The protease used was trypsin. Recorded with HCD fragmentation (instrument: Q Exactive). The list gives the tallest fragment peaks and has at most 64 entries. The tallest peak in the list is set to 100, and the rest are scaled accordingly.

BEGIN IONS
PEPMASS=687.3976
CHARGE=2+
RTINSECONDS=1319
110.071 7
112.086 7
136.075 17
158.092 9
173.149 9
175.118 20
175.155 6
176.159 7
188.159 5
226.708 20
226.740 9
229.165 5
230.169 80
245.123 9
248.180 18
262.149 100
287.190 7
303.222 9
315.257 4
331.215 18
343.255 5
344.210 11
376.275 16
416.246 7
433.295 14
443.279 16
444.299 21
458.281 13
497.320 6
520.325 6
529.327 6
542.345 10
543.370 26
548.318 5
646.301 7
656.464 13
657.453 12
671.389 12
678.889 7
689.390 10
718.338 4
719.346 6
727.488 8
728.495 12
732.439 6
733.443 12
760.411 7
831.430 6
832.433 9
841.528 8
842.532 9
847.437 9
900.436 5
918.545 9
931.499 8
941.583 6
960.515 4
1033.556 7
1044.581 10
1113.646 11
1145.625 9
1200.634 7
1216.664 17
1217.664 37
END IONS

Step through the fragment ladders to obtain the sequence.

The uncharged mass of the precursor at m/z 687.3976 (2+) is 1372.781 Da.

y series, C-terminal residue first, counted from water plus a proton (19.018):
y1 175.118: +156.100 = R
y2 262.149: +87.031 = S
y? 718.338: +456.189 = unidentified residues
y? 831.430: +113.092 = L/I
MH+ minus the last y ion: 542.36 = unidentified residues

In the b series, reading runs from the N-terminus and begins at a proton (1.007):
b1 331.215: +330.208 = T with the terminal +229.16
b2 444.299: +113.084 = L/I
b3 543.370: +99.071 = V
b5 727.488: +184.118 = perhaps A + L/I (order unknown)
b6 841.528: +114.040 = N

Between the cleavages of b 727.488 and y 718.338, by the precursor mass: 71.03 = A
Between the cleavages of b 841.528 and y 262.149, by the precursor mass: 271.12 = perhaps D + R (order unknown)

Reading, N- to C-terminus: [TMT6plex]-TLVLAN(271.12 Da)SR (unresolved stretches are given as masses). Mass does not tell L from I, so L stands for either.

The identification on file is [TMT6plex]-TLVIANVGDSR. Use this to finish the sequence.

271.12 = VGD (calculated 271.117)
Total: 1372.788 Da calculated, 1372.781 Da from the precursor.

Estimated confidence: confident
Peak annotations:
Imm-R-NH3: 112.086
y1-NH3: 158.092
y1: 175.118
cleaved tag: 230.169
y2-NH3: 245.123
y2: 262.149
a1: 303.222
b1: 331.215
b2: 444.299
b3: 543.370
p-NH3^2: 678.889
y7: 718.338
b5: 727.488
y8: 831.430
b6: 841.528